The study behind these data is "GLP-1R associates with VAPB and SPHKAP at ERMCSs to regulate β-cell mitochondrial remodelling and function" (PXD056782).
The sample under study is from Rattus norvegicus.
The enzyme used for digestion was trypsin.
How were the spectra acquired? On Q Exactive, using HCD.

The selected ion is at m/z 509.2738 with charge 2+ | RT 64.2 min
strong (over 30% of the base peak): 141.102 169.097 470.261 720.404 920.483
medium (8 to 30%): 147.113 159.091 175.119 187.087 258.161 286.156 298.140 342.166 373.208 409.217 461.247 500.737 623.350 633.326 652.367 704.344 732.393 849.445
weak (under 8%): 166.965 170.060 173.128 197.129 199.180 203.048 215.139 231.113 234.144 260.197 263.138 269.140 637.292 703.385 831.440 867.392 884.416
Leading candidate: PAEPTLSFR
Estimated confidence: 0.99
Molecular formula: C46H72N12O14 | Calculated mass: 1016.5291 Da | Species: Rattus norvegicus | Precursor neutral mass: 1016.533 Da | Residues whose order the peaks leave open: T5-L6, S7-F8
Matched peaks: a2 = 141.102, b2 = 169.097, y1 = 175.119, internal-TL-H2O = 197.129, internal-TL = 215.139, b3 = 298.140, y3 = 409.217, y5 = 623.350, y6 = 720.404, y7-H2O = 831.440, y7 = 849.445, y8 = 920.483